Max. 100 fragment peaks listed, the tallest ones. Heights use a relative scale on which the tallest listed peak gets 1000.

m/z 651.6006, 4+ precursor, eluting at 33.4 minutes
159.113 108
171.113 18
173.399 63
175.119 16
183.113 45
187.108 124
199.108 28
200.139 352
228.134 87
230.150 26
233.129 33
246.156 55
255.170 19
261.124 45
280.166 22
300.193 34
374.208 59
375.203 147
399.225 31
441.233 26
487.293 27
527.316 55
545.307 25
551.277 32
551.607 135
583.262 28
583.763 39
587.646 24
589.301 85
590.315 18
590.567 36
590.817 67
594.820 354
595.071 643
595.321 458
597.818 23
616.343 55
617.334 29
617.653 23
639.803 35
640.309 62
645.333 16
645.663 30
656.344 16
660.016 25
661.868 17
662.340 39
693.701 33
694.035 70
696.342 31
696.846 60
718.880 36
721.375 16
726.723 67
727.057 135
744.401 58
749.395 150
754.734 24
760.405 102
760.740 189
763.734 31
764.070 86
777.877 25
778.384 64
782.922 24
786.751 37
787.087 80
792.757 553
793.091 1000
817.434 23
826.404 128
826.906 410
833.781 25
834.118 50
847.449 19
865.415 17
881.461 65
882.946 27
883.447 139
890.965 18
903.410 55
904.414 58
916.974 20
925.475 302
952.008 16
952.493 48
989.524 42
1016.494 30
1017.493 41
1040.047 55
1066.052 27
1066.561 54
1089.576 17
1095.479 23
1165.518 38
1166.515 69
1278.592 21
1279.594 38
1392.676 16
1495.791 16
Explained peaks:
175.119,y(1)+
200.139,a(2)+
228.134,b(2)+
246.156,y(2)+
375.203,y(3)+
399.225,internal PTVT
441.233,y(8)++
527.316,internal PTVTK
545.307,y(5)+
589.301,y(11)-NH3++
594.820,y(22)++++
595.071,y(22)++++ isotope
597.818,y(11)++
616.343,y(6)+
660.016,y(18)+++
662.340,y(12)++
693.701,y(19)+++
694.035,y(19)+++ isotope
718.880,y(13)++
726.723,y(20)+++
727.057,y(20)+++ isotope
744.401,y(7)+
760.405,y(21)+++
760.740,y(21)+++ isotope
786.751,b(22)+++
787.087,b(22)+++ isotope
792.757,y(22)+++
793.091,y(22)+++ isotope
881.461,y(8)+
925.475,y(17)++
952.493,y(9)+
989.524,y(18)++
1040.047,y(19)++
1089.576,y(20)++
Peptide candidates:
  NLPTVTKPTSQLEELAHQAAVEAR, probability 99%
PTMs: none
Chemical formula: C112H187N33O38
Precursor mass error: +0.7 ppm
Matched intensity: 58%
Cleavages seen: 17 of 23
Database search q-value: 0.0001
Species: Ferrimicrobium acidiphilum
Neutral mass: 2602.373 Da
Likely interfering peptide: SVLPYLIADDDPGYKER/3 at m/z 651.00, with b(2)+ 187.108, b(3)+ 300.193, y(4)+ 595.321, y(6)+ 749.395, y(10)+ 1165.518, y(11)+ 1278.592

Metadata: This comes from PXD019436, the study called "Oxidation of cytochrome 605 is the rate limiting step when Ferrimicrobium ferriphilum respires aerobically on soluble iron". Organism(s): Ferrimicrobium acidiphilum DSM 19497. Conditions of this sample: run type: fraction series; strain: DSM 19497; material: cells; fraction: basic reverse phase fraction 10. Peptides were produced with trypsin as the protease. MS2 spectra: HCD, acquired on Orbitrap Fusion.